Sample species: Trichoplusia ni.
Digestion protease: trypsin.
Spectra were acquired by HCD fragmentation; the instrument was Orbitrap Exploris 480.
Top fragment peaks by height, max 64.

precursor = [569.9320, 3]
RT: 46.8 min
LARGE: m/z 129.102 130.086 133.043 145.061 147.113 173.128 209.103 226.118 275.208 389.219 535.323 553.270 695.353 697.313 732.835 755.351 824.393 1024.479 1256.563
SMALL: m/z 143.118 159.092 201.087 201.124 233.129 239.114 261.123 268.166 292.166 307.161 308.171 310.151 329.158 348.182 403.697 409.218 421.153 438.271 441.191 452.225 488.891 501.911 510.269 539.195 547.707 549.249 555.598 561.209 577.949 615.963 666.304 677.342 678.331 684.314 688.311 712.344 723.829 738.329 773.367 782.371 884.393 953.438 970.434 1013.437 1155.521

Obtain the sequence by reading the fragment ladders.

The 3+ precursor at m/z 569.9320 corresponds to a neutral mass of 1706.774 Da.

The y series goes from the C-terminus, and its starting value is water plus a proton (19.018):
y1 147.113: +128.095 = K
y2 275.208: +128.095 = K
y3 438.271: +163.063 = Y
y4 535.323: +97.052 = P
y5 695.353: +160.030 = C(+57.02)
y6 824.393: +129.040 = E
y7 953.438: +129.045 = E
y8 1024.479: +71.041 = A
y9 1155.521: +131.042 = M
y10 1256.563: +101.042 = T
MH+ minus the last y ion: 451.22 = residues not identified by this step

b series, read from the N-terminus, starting from a proton (1.007):
b ion 145.061: +144.054 = a gap that could be G + S
b ion 452.225: +307.164 = residues not identified by this step
b ion 553.270: +101.045 = T
b ion 684.314: +131.044 = M
b ion 755.351: +71.037 = A
b ion 884.393: +129.042 = E
b ion 1013.437: +129.044 = E

These steps get as far as (144.054 Da)(307.164 Da)TMAEEC[Carbamidomethyl]PYKK, leaving the gaps open.

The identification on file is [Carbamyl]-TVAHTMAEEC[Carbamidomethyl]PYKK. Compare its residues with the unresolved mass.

[Carbamyl]-T weighs 144.053, for the gap of 144.054.
VAH weighs 307.164, for the gap of 307.164.
Its calculated mass is 1706.776 Da, and the precursor gives 1706.774.

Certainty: 0.90
Peaks accounted for:
y(1)-H2O	129.102
y(1)-NH3	130.086
imm(C(cam))	133.043
b(1)	145.061
y(1)	147.113
internal AE	201.087
internal AH	209.103
b(2)-H2O	226.118
internal PY-CO	233.129
internal HT	239.114
internal PY	261.123
y(4)++	268.166
y(2)	275.208
internal YK	292.166
internal VAH	308.171
internal AHT	310.151
y(5)++	348.182
internal PYK	389.219
y(6)-H2O++	403.697
internal VAHT	409.218
internal C[Carbamidomethyl]PY	421.153
y(3)	438.271
internal AHTM	441.191
b(4)	452.225
y(12)+++	488.891
y(4)	535.323
internal C[Carbamidomethyl]PYK	549.249
b(5)	553.270
b(6)-H2O	666.304
y(5)-NH3	678.331
b(6)	684.314
y(11)-H2O++	688.311
y(5)	695.353
y(11)++	697.313
y(12)-H2O++	723.829
y(12)++	732.835
b(7)	755.351
y(13)-H2O++	773.367
y(13)++	782.371
y(6)	824.393
b(8)	884.393
y(7)	953.438
b(9)	1013.437
y(8)	1024.479
y(9)	1155.521
y(10)	1256.563